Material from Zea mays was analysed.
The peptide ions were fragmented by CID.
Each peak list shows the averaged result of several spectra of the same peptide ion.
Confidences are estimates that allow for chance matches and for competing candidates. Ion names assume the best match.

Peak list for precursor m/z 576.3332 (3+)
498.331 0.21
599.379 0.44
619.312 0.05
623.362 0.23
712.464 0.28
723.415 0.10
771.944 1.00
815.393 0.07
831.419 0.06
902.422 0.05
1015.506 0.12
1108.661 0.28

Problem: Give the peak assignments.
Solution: y(4) 498.331 | y(5) +T 599.379 | y(6) +L 712.464 | y(10) 1108.661 | y(11)++ +H 623.362 | y(13)++ +TV 723.415 | y(14)++ +P 771.944 | b(6) 619.312 | b(9) +PDA 902.422 | b(10) +L 1015.506

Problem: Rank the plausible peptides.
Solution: SPPTVHPDALLTLLPR (0.99)

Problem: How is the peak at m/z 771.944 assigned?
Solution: The annotation at m/z 771.944 is y(14)++, which stands for the last 14 residues (PTVHPDALLTLLPR), charge 2+.

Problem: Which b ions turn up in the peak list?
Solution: b6, b9 and b10.

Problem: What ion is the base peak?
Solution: m/z 771.944 is identified as y(14)++, representing the last 14 residues (PTVHPDALLTLLPR), charge 2+.

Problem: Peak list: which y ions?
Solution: y4, y5, y6, y10, y11, y13 and y14.